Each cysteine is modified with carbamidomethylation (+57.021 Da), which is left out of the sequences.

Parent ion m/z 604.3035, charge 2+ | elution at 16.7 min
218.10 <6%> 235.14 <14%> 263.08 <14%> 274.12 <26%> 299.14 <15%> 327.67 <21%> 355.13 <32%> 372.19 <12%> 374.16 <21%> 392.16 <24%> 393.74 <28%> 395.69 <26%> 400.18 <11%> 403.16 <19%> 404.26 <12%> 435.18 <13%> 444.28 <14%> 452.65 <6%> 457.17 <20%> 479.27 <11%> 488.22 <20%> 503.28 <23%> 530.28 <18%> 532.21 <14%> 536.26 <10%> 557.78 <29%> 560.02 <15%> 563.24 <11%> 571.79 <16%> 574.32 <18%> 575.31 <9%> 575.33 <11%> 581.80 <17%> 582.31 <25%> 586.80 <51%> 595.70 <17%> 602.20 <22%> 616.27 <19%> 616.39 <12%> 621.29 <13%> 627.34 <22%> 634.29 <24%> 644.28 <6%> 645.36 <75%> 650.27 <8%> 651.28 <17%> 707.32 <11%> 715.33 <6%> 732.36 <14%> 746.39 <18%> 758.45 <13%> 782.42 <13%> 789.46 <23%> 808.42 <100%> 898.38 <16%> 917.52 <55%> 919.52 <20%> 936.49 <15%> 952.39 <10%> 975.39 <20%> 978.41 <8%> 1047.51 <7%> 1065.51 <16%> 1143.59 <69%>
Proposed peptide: AAEQYAADLQK
Estimated confidence: 0.99
Theoretical neutral mass: 1206.5881 Da
Mass error: +3.6 ppm
Protein match: AAA+ ATPase domain-containing protein (CHLRE_03g144967v5, A0A2K3DV76)
Stretches of unproven order: D8-K11
Ions assigned: {"372.19": "a4", "400.18": "b4", "503.28": "y4", "563.24": "b5", "574.32": "y5", "616.27": "b6-H2O", "627.34": "y6-H2O", "634.29": "b6", "645.36": "y6", "808.42": "y7", "936.49": "y8", "1047.51": "y9-H2O", "1065.51": "y9"}

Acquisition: Sample: Chlamydomonas reinhardtii. Sample conditions: material: purified mitochondria; extract: immunoprecipitation eluate. Proteolysis: trypsin. Tandem mass spectra were obtained on Q Exactive.